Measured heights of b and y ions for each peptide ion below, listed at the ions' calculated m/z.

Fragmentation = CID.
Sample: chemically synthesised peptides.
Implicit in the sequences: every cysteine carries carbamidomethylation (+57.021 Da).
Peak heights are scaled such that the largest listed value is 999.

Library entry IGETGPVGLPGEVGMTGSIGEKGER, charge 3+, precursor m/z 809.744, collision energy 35
300.155 30 b3
338.175 30 y6(2+)
361.183 20 y3
394.717 20 y7(2+)
401.203 40 b4
438.233 20 y8(2+)
458.225 70 b5
466.743 20 y9(2+)
489.278 30 y4
517.267 10 y10(2+)
555.277 30 b6
582.788 30 y11(2+)
611.298 40 y12(2+)
618.321 30 y5
654.346 110 b7
660.832 80 y13(2+)
675.342 130 y6
711.367 80 b8
725.354 140 y14(2+)
753.865 330 y15(2+)
788.426 340 y7
802.391 749 y16(2+)
824.451 50 b9
858.933 100 y17(2+)
875.458 70 y8
887.444 839 y18(2+)
921.504 40 b10
932.480 40 y9
936.978 100 y19(2+)
978.525 80 b11
985.504 999 y20(2+)
1014.015 639 y21(2+)
1033.527 90 y10
1062.536 20 b23(2+)
1064.539 270 y22(2+)
1107.568 70 b12
1127.057 30 b24(2+)
1129.060 70 y23(2+)
1157.571 70 y24(2+)
1164.568 20 y11
1206.636 20 b13
1221.589 20 y12
1263.658 30 b14
1320.658 10 y13

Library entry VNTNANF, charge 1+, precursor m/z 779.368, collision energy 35
280.129 20 y2
315.166 10 b3
351.166 10 y3
429.209 90 b4
465.209 140 y4
500.246 889 b5
566.257 380 y5
614.289 999 b6
680.300 60 y6

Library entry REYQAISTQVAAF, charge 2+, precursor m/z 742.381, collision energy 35
237.123 40 y2
308.160 50 y3
407.229 60 y4
449.214 20 b3
535.287 60 y5
539.270 70 b9(2+)
577.273 110 b4
588.804 260 b10(2+)
624.323 869 b11(2+)
636.335 70 y6
648.310 120 b5
659.841 839 b12(2+)
723.367 310 y7
761.394 999 b6
836.451 70 y8
848.426 140 b7
907.488 40 y9
949.474 110 b8
1035.547 20 y10
1077.532 200 b9
1176.601 290 b10
1198.610 20 y11
1247.638 130 b11
1318.675 20 b12
1327.653 30 y12

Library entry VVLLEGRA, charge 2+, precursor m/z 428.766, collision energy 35
199.144 430 b2
303.178 200 y3
312.228 240 b3
329.698 200 y6(2+)
379.232 10 y7(2+)
384.242 210 b7(2+)
545.304 320 y5
554.355 100 b5
658.388 999 y6
757.457 20 y7
767.477 10 b7